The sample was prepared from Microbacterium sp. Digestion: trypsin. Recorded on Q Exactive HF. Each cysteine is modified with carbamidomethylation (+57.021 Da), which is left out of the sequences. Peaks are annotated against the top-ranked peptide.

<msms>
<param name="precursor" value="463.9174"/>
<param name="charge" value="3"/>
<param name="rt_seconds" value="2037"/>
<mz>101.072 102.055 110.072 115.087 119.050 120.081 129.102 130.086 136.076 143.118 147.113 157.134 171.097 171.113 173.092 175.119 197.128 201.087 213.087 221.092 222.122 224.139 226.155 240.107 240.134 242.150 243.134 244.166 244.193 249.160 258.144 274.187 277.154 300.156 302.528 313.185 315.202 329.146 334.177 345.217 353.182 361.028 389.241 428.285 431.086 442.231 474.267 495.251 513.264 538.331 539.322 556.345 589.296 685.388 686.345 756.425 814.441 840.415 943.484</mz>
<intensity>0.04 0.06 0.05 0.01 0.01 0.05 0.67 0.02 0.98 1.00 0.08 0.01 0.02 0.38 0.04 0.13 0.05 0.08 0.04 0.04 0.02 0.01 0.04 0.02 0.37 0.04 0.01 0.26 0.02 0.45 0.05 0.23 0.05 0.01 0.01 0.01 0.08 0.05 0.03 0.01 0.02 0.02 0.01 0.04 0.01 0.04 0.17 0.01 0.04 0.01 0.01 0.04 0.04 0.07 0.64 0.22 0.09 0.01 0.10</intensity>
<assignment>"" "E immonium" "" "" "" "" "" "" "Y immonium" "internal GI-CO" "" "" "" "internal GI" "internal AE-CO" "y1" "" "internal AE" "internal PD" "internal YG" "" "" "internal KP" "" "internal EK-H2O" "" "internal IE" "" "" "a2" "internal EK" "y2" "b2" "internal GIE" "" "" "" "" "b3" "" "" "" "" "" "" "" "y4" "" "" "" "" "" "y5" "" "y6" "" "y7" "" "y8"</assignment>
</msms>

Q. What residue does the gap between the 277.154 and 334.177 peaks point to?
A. Observed 57.023, residue mass 57.021, matched to glycine (G).

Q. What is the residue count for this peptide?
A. Peptide length = 12 residues.

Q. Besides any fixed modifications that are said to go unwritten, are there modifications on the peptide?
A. No, there is none to report.

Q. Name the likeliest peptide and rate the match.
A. {"LYGIEKPDAEVR": 0.99}

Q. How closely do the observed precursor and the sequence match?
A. With a calculated m/z of 463.9173, the error comes to +0.3 ppm.

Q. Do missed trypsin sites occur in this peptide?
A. Count: 0.